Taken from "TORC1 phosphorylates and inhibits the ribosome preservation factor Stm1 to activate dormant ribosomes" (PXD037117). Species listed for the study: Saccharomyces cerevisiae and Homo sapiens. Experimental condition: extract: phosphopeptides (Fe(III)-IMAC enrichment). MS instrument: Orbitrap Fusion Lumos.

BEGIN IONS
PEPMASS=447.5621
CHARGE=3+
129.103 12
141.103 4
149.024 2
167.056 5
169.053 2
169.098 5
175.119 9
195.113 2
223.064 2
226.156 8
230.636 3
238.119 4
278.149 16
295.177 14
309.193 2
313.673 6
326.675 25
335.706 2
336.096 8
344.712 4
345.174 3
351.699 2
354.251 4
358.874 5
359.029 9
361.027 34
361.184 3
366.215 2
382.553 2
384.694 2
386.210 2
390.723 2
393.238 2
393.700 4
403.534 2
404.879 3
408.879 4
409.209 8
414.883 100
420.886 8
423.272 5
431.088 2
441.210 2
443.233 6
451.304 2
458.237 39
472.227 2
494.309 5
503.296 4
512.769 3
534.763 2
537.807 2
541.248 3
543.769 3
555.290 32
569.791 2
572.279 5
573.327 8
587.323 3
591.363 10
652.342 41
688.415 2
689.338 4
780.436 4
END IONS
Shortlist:
1. PAS[+79.9663]PKKPPPGER, high, 99%
Chemical formula: C56H94N17O19P
Monoisotopic mass: 1339.6650 Da
Error: -0.4 ppm
Matched intensity: 48%
Bond coverage: 8 of 11
Measured neutral mass: 1339.664 Da
Ions assigned:
141.10	a2
169.10	b2
175.12	y1
195.11	internal PP
226.16	internal PK
238.12	b3-H3PO4
278.15	y5²⁺
326.68	y6²⁺
336.10	b3
344.71	b7-H3PO4²⁺
345.17	b6²⁺
354.25	internal PKK
361.18	y3
384.69	b7-H2O²⁺
390.72	y7²⁺
393.24	b8-H3PO4²⁺
393.70	b7²⁺
441.21	y4-NH3
451.30	internal PKKP
458.24	y4
503.30	y9²⁺
537.81	y10-H3PO4²⁺
555.29	y5
573.33	y11-H3PO4²⁺
591.36	b6-H3PO4
652.34	y6
688.42	b7-H3PO4
689.34	b6
780.44	y7